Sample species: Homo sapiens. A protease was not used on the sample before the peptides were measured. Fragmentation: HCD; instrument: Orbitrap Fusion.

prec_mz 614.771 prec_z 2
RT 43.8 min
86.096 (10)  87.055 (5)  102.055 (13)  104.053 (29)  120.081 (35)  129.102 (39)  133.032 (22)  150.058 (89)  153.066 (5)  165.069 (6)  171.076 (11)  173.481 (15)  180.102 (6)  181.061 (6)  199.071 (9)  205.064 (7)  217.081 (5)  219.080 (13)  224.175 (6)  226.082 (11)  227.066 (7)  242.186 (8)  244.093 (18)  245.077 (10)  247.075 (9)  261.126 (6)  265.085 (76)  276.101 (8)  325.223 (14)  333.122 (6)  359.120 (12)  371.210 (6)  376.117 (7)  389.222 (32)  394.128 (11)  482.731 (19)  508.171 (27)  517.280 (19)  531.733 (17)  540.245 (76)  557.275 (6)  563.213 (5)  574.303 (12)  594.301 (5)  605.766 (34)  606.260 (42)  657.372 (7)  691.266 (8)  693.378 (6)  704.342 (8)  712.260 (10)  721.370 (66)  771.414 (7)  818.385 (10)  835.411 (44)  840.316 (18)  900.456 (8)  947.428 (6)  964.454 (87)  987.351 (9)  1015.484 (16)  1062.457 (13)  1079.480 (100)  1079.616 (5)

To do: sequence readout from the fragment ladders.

Precursor m/z = 614.771, charge = 2+, neutral mass = 1227.527 Da.

y series read C-terminus first; origin at water plus a proton (19.018):
y1 150.058: +131.040 = M
y2 265.085: +115.027 = D
y3 394.128: +129.043 = E
y4 508.171: +114.043 = N
y6 712.260: +204.089 = a gap that may be F + G (this step gives no order)
y7 840.316: +128.056 = Q
y8 987.351: +147.035 = M(+15.99)
Step from the last y ion to MH+: 241.18 = a gap that may be K + L/I (this step gives no order)

b fragments, read from the N-terminus, starting with one proton (1.007):
b2 242.186: +241.179 = a gap that may be K + L/I (this step gives no order)
b3 389.222: +147.036 = M(+15.99)
b4 517.280: +128.058 = Q
b5 574.303: +57.023 = G
b6 721.370: +147.067 = F
b7 835.411: +114.041 = N
b8 964.454: +129.043 = E
b9 1079.480: +115.026 = D
Subtracting water and the last b ion from MH+: 131.04 = M

Sequence with mass gaps: [241.179]M[+15.9949]QGFNEDM.

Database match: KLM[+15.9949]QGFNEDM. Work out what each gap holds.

241.179 = KL (calculated 241.179)
Whole peptide: calculated 1227.526 Da, measured 1227.527.

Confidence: 0.99
Annotated peaks: 86.096 imm. L/I, 87.055 imm. N, 102.055 imm. E, 104.053 imm. M, 120.081 imm. F, 150.058 y1, 217.081 internal ED-CO, 224.175 b2-H2O, 226.082 internal NE-H2O, 227.066 internal ED-H2O, 242.186 b2, 244.093 internal NE, 245.077 internal ED, 247.075 y2-H2O, 261.126 internal LM[+15.9949], 265.085 y2, 276.101 internal M[+15.9949]Q, 325.223 b3-CH4SO, 333.122 internal M[+15.9949]QG, 359.120 internal NED, 371.210 b3-H2O, 376.117 y3-H2O, 389.222 b3, 394.128 y3, 482.731 b8 2+, 508.171 y4, 517.280 b4, 531.733 b9-NH3 2+, 540.245 b9 2+, 557.275 b5-NH3, 574.303 b5, 605.766 precursor-H2O 2+, 606.260 precursor-NH3 2+, 657.372 b6-CH4SO, 693.378 a6, 704.342 b6-NH3, 712.260 y6, 721.370 b6, 771.414 b7-CH4SO, 818.385 b7-NH3, 835.411 b7, 840.316 y7, 900.456 b8-CH4SO, 947.428 b8-NH3, 964.454 b8, 987.351 y8, 1015.484 b9-CH4SO, 1062.457 b9-NH3, 1079.480 b9